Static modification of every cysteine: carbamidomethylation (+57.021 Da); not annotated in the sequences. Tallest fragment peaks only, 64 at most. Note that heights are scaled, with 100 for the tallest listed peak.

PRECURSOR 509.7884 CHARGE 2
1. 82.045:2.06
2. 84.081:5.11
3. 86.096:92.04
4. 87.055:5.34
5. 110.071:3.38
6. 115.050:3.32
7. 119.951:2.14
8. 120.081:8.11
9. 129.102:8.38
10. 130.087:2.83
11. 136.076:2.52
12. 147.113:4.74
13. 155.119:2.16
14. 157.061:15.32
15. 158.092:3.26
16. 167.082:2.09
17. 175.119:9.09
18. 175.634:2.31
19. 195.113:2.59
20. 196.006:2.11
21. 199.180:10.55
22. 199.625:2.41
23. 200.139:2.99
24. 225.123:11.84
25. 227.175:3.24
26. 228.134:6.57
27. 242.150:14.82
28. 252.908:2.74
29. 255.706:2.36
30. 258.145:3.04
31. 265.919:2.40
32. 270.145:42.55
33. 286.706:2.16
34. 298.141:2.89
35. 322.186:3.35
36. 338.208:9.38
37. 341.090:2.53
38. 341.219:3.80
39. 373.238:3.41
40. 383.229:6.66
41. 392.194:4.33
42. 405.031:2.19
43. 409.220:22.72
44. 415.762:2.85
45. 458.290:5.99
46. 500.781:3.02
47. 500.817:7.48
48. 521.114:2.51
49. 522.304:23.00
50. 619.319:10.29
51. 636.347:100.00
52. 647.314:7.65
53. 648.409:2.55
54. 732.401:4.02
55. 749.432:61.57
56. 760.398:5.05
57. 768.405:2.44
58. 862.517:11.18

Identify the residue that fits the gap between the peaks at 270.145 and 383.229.
Gap 113.084: leucine or isoleucine (L/I), residue mass 113.084.

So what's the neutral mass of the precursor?
1017.562 Da, which is the difference m/z − 1.00728 multiplied by 2.

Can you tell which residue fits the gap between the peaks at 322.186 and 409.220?
A difference of 87.034 is observed; it matches serine (S), residue mass 87.032.

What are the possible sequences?
1. (ac)-NLLNISFR (99%)

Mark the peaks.
mz,ion
86.10,imm. L/I
87.06,imm. N
120.08,imm. F
157.06,b1
158.09,y1-NH3
175.12,y1
199.18,int LL-CO
200.14,int LN-CO
227.18,int LL
228.13,int LN
242.15,a2
270.15,b2
322.19,y2
341.22,int LLN
383.23,b3
392.19,y3-NH3
409.22,y3
500.78,precursor-H2O²⁺
522.30,y4
619.32,y5-NH3
636.35,y5
732.40,y6-NH3
749.43,y6
862.52,y7

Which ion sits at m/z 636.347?
The peak at m/z 636.347 is y5: the last 5 residues (NISFR), charge 1+.

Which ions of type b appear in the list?
b1, b2 and b3.